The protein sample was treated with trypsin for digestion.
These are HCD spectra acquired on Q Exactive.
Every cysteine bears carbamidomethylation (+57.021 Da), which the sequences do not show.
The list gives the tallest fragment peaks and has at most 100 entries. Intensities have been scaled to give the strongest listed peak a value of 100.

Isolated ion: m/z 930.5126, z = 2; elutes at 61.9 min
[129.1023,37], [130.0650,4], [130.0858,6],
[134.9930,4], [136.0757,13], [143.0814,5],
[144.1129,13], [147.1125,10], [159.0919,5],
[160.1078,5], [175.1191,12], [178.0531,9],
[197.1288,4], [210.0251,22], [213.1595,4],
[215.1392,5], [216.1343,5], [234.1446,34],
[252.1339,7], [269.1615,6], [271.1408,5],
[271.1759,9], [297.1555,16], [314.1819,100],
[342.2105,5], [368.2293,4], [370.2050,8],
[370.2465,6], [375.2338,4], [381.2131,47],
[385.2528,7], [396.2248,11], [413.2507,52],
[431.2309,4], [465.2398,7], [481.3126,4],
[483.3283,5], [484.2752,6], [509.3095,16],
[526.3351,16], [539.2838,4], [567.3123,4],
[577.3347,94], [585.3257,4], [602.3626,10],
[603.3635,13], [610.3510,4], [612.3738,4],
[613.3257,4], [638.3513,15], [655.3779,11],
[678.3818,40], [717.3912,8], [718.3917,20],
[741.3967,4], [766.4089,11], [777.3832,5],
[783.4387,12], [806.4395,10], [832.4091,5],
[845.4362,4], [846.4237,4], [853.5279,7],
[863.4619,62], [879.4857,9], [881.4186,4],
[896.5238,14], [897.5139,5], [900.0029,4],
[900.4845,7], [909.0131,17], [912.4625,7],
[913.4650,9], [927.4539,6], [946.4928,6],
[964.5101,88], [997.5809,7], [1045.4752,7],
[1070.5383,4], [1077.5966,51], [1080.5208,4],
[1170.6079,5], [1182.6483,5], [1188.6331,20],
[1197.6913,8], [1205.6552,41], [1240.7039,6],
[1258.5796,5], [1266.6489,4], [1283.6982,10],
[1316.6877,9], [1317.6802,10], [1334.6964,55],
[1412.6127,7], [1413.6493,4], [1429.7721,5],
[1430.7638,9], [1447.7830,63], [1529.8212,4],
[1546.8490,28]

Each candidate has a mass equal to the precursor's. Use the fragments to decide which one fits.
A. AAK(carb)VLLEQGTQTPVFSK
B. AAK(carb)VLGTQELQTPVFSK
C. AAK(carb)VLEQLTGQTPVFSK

Candidate C. b and y ion matches: 17 for A, 15 for B and 22 for C.

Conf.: 85%
Assignments: 129.10 -> y1-H2O, 130.09 -> y1-NH3, 143.08 -> b2, 147.11 -> y1, 197.13 -> internal PV, 213.16 -> internal VL, 215.14 -> internal LT, 216.13 -> y2-H2O, 234.14 -> y2, 271.18 -> internal K(carb)V, 297.16 -> b3-NH3, 314.18 -> b3, 381.21 -> y3, 385.25 -> a4, 396.22 -> b4-NH3, 413.25 -> b4, 431.23 -> internal PVFS, 484.28 -> internal LEQL, 509.31 -> b5-NH3, 526.34 -> b5, 577.33 -> y5, 638.35 -> b6-NH3, 655.38 -> b6, 678.38 -> y6, 766.41 -> b7-NH3, 783.44 -> b7, 806.44 -> y7, 863.46 -> y8, 879.49 -> b8-NH3, 896.52 -> b8, 946.49 -> y9-H2O, 964.51 -> y9, 1077.60 -> y10, 1182.65 -> b11, 1188.63 -> y11-NH3, 1205.66 -> y11, 1283.70 -> b12, 1316.69 -> y12-H2O, 1317.68 -> y12-NH3, 1334.70 -> y12, 1429.77 -> y13-H2O, 1430.76 -> y13-NH3, 1447.78 -> y13, 1529.82 -> y14-NH3, 1546.85 -> y14